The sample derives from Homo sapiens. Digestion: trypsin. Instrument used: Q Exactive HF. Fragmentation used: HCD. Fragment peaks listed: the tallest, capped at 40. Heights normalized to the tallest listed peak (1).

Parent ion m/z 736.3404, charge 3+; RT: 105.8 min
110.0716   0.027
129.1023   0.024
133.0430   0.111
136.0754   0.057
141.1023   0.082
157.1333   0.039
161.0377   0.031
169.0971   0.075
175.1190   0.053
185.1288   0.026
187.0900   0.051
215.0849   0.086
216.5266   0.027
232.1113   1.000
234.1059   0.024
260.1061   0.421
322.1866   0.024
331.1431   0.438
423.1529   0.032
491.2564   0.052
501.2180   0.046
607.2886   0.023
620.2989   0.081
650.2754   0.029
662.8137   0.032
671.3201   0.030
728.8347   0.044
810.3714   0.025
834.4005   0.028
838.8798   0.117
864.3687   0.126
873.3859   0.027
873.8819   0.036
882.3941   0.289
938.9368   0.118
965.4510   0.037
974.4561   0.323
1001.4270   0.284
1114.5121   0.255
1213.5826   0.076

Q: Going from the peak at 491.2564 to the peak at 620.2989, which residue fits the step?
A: A difference of 129.0425 is observed; it matches glutamate (E), residue mass 129.0426.

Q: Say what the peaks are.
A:
y1 +R 175.1190
y4 +TTN 491.2564
y5 +E 620.2989
y7 +ED 864.3687
y8 +H 1001.4270
y8++ 501.2180
y9 +L 1114.5121
y10 +V 1213.5826
y10++ 607.2886
y11++ +Q 671.3201
y12++ +D 728.8347
y13++ +Y 810.3714
y14++ +G 838.8798
y15++ +S 882.3941
y16++ +L 938.9368
y17++ +A 974.4561
b2 +C[Carbamidomethyl]V 260.1061
b3 +A 331.1431
y11-NH3++ 662.8137
y15-H2O++ 873.3859
y15-NH3++ 873.8819
y17-H2O++ 965.4510
a1 133.0430
a2 232.1113
AL-CO internal 157.1333
AL internal 185.1288
SGYD internal 423.1529
imm(H) 110.0716
imm(Y) 136.0754

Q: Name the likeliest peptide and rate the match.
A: C[Carbamidomethyl]VALSGYDQVLHEDETTNR
Conf.: 0.99
Not ruled out: none in contention

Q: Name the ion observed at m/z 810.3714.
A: m/z 810.3714 represents y13++, namely the last 13 residues (YDQVLHEDETTNR), charge 2+.

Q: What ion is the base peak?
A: The signal at m/z 232.1113 is annotated a2: the first 2 residues (CV), charge 1+, minus CO.

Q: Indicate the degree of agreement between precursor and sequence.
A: The m/z calculates to 736.3393, so the error is +1.5 ppm.